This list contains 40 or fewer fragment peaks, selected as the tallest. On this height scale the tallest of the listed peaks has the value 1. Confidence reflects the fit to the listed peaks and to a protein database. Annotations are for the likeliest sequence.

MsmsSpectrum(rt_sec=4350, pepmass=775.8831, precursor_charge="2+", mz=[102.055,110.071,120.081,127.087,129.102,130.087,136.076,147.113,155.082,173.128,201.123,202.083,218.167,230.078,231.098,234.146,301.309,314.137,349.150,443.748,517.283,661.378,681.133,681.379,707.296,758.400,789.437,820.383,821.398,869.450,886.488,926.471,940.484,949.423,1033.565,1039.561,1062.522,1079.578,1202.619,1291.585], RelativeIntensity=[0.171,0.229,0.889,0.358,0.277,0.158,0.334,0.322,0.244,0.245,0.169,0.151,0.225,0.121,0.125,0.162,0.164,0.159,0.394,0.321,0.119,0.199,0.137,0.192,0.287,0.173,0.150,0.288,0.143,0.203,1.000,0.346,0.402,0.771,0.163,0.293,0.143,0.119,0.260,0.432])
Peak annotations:
- 102.055: imm(E)
- 110.071: imm(H)
- 120.081: imm(F)
- 136.076: imm(Y)
- 202.083: b2
- 349.150: b3
- 869.450: y7
- 940.484: y8
- 1039.561: y9
- 1062.522: b9-H2O
- 1202.619: y10
What it could be:
1. NSFYVALERVSHE (90%)
PTMs: none; Precursor error: -0.6 ppm; Share of listed intensity explained: 31%; Source protein: Guanine nucleotide exchange factor MSS4 (Rabif, Q91X96); Location: 111-123; Taxon: Mus musculus; Observed mass: 1549.752 Da

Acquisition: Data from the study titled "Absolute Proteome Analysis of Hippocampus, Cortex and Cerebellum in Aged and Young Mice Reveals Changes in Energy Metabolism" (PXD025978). The material is from Mus musculus. Conditions of this sample: strain: C57BL/10J; extract: SDS lysate, MED FASP LysC and trypsin digest. Digestion enzyme: trypsin. Note that the data were acquired on Q Exactive HF with HCD fragmentation.